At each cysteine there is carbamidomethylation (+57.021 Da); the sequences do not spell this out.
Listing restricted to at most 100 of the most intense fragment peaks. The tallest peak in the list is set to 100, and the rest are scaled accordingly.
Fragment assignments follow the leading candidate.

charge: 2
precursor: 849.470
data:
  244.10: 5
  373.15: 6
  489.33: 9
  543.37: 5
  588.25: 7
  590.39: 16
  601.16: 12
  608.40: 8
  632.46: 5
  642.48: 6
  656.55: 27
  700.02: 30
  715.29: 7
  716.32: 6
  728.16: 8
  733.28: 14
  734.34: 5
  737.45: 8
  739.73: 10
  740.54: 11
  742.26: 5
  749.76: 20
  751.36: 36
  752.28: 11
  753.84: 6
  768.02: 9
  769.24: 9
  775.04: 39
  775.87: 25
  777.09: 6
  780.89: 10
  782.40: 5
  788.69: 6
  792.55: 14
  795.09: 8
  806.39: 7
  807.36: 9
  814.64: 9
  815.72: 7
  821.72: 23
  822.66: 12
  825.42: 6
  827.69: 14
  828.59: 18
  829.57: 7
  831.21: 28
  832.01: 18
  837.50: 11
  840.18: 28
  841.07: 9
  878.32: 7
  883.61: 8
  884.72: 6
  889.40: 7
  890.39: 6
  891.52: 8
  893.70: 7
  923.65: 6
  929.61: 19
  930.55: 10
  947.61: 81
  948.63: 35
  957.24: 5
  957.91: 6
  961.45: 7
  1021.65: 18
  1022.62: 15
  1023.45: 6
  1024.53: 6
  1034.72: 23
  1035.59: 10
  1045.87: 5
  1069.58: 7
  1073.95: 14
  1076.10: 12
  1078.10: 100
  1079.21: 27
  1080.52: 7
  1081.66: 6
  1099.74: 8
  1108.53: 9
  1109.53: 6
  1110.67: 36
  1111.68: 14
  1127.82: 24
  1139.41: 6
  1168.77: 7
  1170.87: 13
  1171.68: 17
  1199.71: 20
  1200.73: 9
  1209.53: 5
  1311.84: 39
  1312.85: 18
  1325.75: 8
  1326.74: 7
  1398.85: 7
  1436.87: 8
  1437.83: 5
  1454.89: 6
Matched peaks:
- 244.10: y2
- 543.37: y5
- 642.48: y6
- 828.59: y8
- 929.61: y9
- 1099.74: y11
- 1311.84: y13
- 1398.85: y14
- 700.02: y14(2+)
- 749.76: y15(2+)
- 1454.89: b15
- 751.36: b8-H2O
- 1436.87: b15-H2O
- 656.55: b7 or y13(2+)
- 752.28: b8-H2O iso1
- 829.57: y8 iso1
- 930.55: y9 iso1
- 1312.85: y13 iso1
- 1437.83: b15-H2O iso1
Top hit: LSVSPDGLTSVVEAVPK
Confidence: very high, 99%
PTMs: none; Molecular formula: C75H128N18O26; Calculated monoisotopic mass: 1696.9247 Da; Intensity explained: 21%; Bond coverage: 9 of 16; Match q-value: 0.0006; From protein: Pseudouridine synthase RsuA/RluA-like domain-containing protein (CHLRE_17g702400v5, A8IQ91); Position in protein: 353-369; Protein's organism: Chlamydomonas reinhardtii

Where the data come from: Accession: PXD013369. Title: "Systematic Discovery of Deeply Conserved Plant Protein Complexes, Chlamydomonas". Species: Chlamydomonas reinhardtii. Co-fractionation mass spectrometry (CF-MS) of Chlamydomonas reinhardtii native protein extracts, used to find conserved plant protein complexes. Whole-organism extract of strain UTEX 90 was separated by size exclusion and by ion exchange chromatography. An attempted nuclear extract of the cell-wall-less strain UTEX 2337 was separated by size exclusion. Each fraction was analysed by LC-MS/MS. Sample details: run type: fraction series; strain: UTEX 2337 (cell wall-less); material: whole cells; extract: nuclear extract (CelLytic PN kit); method: size exclusion fractionation (BioSep-SEC-s4000), Orbitrap Fusion; fraction: 27. Digestion: trypsin. Fragment m/z values are accurate only to about 0.5.